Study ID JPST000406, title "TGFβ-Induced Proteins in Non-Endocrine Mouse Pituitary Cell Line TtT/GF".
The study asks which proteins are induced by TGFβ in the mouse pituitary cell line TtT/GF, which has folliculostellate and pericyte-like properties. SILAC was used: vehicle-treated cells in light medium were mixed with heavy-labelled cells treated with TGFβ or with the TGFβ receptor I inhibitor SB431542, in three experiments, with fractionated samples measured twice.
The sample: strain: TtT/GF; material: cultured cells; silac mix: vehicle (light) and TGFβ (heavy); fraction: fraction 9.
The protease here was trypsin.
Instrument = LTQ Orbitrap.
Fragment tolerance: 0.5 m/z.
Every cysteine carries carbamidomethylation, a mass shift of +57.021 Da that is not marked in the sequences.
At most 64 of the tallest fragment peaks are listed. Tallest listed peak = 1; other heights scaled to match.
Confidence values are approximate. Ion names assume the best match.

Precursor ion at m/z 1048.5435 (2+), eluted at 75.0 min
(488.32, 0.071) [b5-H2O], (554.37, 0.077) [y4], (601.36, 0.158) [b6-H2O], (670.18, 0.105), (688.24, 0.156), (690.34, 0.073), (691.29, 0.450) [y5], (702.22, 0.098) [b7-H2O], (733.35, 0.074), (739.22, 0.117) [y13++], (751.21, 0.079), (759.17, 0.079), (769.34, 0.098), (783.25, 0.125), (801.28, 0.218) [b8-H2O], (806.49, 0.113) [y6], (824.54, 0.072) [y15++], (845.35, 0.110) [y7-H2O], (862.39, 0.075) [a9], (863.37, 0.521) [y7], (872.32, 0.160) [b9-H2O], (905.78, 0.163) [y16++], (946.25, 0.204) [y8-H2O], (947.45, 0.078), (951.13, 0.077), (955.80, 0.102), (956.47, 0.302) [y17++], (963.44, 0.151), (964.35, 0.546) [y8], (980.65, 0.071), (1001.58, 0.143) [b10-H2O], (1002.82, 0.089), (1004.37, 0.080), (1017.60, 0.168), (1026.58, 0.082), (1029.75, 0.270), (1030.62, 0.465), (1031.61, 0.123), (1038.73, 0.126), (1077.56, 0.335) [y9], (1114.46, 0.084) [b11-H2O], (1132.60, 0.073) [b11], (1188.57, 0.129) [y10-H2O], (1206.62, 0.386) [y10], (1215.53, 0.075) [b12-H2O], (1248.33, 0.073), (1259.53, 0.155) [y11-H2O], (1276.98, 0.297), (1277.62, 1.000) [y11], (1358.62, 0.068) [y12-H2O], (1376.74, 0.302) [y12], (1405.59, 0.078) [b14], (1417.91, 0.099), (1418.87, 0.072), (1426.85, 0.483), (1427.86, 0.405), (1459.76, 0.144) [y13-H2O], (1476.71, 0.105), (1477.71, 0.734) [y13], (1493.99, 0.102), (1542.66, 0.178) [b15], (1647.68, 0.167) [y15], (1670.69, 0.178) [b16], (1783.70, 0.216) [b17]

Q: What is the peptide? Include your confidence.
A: LATYGITVAELTGDHQLCK[Label:13C(6)], 99%

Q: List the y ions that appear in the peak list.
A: y4, y5, y6, y7, y8, y9, y10, y11, y12, y13, y15, y16 and y17.

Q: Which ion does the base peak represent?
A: Ion: y11. m/z: 1277.62. Corresponds to the last 11 residues (AELTGDHQLCK), charge 1+.